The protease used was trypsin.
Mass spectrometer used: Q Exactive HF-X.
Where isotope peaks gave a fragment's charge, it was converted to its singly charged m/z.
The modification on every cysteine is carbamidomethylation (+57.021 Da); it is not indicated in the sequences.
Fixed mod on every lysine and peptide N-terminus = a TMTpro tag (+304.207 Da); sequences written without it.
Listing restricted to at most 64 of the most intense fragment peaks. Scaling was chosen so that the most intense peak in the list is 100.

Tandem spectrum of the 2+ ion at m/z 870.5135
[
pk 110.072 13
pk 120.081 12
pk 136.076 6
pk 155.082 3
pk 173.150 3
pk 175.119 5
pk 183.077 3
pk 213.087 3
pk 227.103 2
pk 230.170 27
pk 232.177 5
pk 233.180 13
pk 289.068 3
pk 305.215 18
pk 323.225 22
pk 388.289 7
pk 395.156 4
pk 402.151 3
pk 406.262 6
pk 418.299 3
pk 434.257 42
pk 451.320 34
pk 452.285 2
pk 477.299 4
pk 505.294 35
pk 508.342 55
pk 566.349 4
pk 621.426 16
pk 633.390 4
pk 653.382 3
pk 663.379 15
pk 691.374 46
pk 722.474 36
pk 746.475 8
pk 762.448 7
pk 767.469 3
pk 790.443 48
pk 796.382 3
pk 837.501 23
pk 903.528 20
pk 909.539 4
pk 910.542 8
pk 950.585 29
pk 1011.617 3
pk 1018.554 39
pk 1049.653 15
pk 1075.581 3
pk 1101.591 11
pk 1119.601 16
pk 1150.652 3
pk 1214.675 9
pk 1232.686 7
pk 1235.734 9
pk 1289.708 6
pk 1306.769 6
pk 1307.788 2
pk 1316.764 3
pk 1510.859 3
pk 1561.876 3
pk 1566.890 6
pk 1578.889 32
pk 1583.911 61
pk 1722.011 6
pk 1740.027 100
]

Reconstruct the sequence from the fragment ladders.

The neutral mass is 1739.012 Da for the 2+ precursor at m/z 870.5135.

y ladder, starting at 19.018 for water plus a proton, read from the C-terminus:
y1 451.320: +432.302 = K(+304.21)
y2 508.342: +57.022 = G
y3 621.426: +113.084 = L/I
y4 722.474: +101.048 = T
y5 837.501: +115.027 = D
y6 950.585: +113.084 = L/I
y7 1049.653: +99.068 = V
y8 1235.734: +186.081 = W
y9 1306.769: +71.035 = A
Gap between the last y ion and the whole peptide (MH+): 433.25 = E with the terminal +304.21

b series, read from the N-terminus, starting from a proton (1.007):
b1 434.257: +433.250 = E with the terminal +304.21
b2 505.294: +71.037 = A
b3 691.374: +186.080 = W
b4 790.443: +99.069 = V
b5 903.528: +113.085 = L/I
b6 1018.554: +115.026 = D
b7 1119.601: +101.047 = T
b8 1232.686: +113.085 = L/I
b9 1289.708: +57.022 = G
End of the b ladder to MH+ - H2O: 432.30 = K(+304.21)

Match: EAWVLDTIGK, calculated mass 1739.011 Da. The steps do not tell L from I, so the letters chosen there are not shown by the ladders.

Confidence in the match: 0.99
Annotation: whole tag = 305.215 | a1 = 406.262 | b1 = 434.257 | y1 = 451.320 | a2 = 477.299 | b2 = 505.294 | y2 = 508.342 | y3 = 621.426 | a3 = 663.379 | b3 = 691.374 | y4 = 722.474 | a4 = 762.448 | b4 = 790.443 | y5 = 837.501 | b5 = 903.528 | y6 = 950.585 | b6 = 1018.554 | y7 = 1049.653 | b7-H2O = 1101.591 | b7 = 1119.601 | b8-H2O = 1214.675 | b8 = 1232.686 | y8 = 1235.734 | b9 = 1289.708 | y9 = 1306.769 | parent = 1740.027